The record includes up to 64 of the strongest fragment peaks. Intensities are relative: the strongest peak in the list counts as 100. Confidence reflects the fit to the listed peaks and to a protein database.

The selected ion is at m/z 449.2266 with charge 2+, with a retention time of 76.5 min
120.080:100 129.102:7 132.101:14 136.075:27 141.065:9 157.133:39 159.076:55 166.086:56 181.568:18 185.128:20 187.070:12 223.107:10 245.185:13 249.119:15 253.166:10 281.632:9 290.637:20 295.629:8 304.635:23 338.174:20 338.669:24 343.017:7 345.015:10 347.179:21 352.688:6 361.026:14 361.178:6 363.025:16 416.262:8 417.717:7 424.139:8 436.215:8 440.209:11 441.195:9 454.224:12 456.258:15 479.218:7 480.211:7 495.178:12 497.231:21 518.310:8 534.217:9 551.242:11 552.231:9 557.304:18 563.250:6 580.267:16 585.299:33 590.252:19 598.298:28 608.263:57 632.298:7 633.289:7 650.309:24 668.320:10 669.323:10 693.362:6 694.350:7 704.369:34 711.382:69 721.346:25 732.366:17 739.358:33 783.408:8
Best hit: DALREFF, 99%
Molecular formula: C42H60N10O12
Theoretical neutral mass: 896.4392 Da
Mass error: -0.6 ppm
Share of listed intensity explained: 38%
Backbone bonds with an ion: 5 of 6
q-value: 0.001
From protein: DNA-dependent protein kinase catalytic subunit (PRKDC, P78527)
Order taken from the database: D1-A2
Explained peaks: 120.080 imm(F), 159.076 a2, 166.086 y1, 187.070 b2, 456.258 b4, 557.304 a5, 585.299 b5, 598.298 y4, 693.362 y5-H2O, 694.350 y5-NH3, 704.369 a6, 711.382 y5, 732.366 b6

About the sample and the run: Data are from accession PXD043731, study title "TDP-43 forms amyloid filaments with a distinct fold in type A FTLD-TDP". Derived from Homo sapiens. The sample was digested using chymotrypsin. Precursors were fragmented using HCD; instrument: Orbitrap Eclipse.